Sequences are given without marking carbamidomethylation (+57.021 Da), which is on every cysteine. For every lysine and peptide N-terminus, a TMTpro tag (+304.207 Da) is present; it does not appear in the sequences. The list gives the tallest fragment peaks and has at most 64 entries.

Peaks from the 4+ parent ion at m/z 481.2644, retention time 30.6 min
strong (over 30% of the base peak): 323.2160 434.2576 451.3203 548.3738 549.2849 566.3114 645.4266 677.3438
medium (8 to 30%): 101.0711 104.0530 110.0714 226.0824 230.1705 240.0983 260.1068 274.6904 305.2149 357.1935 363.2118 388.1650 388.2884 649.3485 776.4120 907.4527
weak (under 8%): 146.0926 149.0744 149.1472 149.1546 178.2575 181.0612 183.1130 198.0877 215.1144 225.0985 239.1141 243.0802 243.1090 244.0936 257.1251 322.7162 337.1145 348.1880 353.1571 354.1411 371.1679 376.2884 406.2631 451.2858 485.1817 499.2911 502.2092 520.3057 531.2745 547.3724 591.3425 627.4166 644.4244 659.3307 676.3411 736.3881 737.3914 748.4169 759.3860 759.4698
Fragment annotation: 101.0711 (Q immonium); 104.0530 (M immonium); 215.1144 (internal QN-CO); 243.1090 (internal QN); 244.0936 (internal DQ); 257.1251 (internal QQ); 260.1068 (internal MQ); 274.6904 (y2++); 305.2149 (intact tag); 323.2160 (y3++); 371.1679 (internal QQN); 388.1650 (internal MQQ); 406.2631 (a1+); 434.2576 (b1+); 451.3203 (y1+); 502.2092 (internal MQQN); 531.2745 (b2-H2O+); 548.3738 (y2+); 549.2849 (b2+); 627.4166 (y3-H2O+); 645.4266 (y3+); 649.3485 (a3+); 659.3307 (b3-H2O+); 677.3438 (b3+); 736.3881 (y10-NH3++); 748.4169 (a4+); 759.3860 (b4-NH3+); 759.4698 (y4+); 776.4120 (b4+); 907.4527 (b5+)
ID: EDQVMQQNPPK, 99%
Elemental formula: C70[13C]14H138N18[15N]4O26S; Precursor mass error: +3.1 ppm; Matched intensity: 74%; Bonds covered: 9 of 10; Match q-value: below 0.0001; Neutral mass: 1921.028 Da

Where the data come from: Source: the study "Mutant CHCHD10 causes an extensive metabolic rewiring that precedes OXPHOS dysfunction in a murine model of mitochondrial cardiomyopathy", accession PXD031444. Species: Mus musculus. Peptides were generated by digestion with trypsin. Instrument: Orbitrap Fusion Lumos (fragmentation by HCD).